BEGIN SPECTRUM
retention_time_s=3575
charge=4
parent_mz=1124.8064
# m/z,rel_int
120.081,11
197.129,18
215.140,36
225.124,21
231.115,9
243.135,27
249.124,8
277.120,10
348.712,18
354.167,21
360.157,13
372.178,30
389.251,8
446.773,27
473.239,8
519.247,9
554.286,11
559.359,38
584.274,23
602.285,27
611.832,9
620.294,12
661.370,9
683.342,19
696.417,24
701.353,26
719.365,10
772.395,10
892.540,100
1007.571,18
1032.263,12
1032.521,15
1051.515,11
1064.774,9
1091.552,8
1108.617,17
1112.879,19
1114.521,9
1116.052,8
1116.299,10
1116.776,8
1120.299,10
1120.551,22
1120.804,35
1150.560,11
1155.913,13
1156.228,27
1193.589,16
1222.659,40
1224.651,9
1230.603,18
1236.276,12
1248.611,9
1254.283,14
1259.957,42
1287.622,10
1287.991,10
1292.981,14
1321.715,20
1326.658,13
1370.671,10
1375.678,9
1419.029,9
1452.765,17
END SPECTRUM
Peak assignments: 120.081 = imm F; 197.129 = internal PV; 215.140 = a2; 225.124 = b2-H2O; 231.115 = internal VM; 243.135 = b2; 249.124 = internal FT; 277.120 = internal EF; 348.712 = y6++; 354.167 = b3-H2O; 372.178 = b3; 389.251 = y3; 446.773 = y8++; 473.239 = internal KDTQ; 519.247 = b4; 559.359 = y5; 602.285 = b5-H2O; 611.832 = y11++; 620.294 = b5; 661.370 = y12++; 696.417 = y6; 701.353 = b6-H2O; 719.365 = b6; 772.395 = b7-H2O; 892.540 = y8; 1007.571 = y9; 1032.521 = y19-NH3++; 1091.552 = y20++; 1108.617 = y10; 1112.879 = y30+++; 1120.299 = prec-H2O++++; 1120.551 = prec-NH3++++; 1120.804 = prec-NH3++++ iso1; 1193.589 = y32+++; 1222.659 = y11; 1236.276 = y33+++; 1259.957 = y34+++; 1292.981 = y35+++; 1321.715 = y12; 1326.658 = y36+++; 1375.678 = y37+++; 1452.765 = y13
Best match: ELEFTVAQLEGQFHQENAKDTQGQTDVMVNTDPVHGLLTR (confidence 90%)
Modified residues: none | Molecular formula: C193H303N55O67S | Bonds covered: 18 of 39 | Source protein: KN motif and ankyrin repeat domain-containing protein 4 (KANK4, Q5T7N3) | Protein's organism: Homo sapiens | Observed mass: 4495.196 Da

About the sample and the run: The sample material stems from Homo sapiens. Digest: trypsin. Fragmentation method: HCD.